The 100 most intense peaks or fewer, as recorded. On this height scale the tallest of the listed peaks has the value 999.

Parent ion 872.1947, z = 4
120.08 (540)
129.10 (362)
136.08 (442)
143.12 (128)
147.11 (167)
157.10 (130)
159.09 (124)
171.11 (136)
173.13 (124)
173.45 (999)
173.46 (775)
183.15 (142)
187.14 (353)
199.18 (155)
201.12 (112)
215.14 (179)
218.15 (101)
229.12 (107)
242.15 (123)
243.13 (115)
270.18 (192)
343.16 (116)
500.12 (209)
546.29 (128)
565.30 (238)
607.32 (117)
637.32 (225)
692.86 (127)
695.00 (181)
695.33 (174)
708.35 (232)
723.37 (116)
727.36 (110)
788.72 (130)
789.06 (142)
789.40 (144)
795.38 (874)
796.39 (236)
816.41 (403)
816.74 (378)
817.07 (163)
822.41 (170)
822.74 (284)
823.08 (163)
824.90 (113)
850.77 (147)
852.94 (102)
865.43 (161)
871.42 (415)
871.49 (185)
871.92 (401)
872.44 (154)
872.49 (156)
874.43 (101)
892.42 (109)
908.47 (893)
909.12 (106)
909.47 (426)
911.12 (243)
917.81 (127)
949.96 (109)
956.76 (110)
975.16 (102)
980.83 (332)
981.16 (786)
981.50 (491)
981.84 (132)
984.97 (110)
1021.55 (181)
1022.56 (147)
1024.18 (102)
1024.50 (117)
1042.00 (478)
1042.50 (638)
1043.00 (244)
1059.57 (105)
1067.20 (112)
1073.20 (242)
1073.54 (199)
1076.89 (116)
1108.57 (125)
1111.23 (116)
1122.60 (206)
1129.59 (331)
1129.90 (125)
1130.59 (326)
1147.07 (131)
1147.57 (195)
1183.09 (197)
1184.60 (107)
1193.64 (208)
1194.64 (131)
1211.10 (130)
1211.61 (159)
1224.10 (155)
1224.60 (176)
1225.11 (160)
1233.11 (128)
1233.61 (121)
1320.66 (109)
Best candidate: none found
Measured neutral mass: 3484.750 Da

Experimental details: The study's record names Sulfurospirillum multivorans and Sulfurospirillum cavolei NBRC 109482. Experimental condition: material: cells; extract: crude extract, short SDS gel cleanup. The proteins had been digested by trypsin. MS/MS on Orbitrap Fusion, fragmentation by HCD.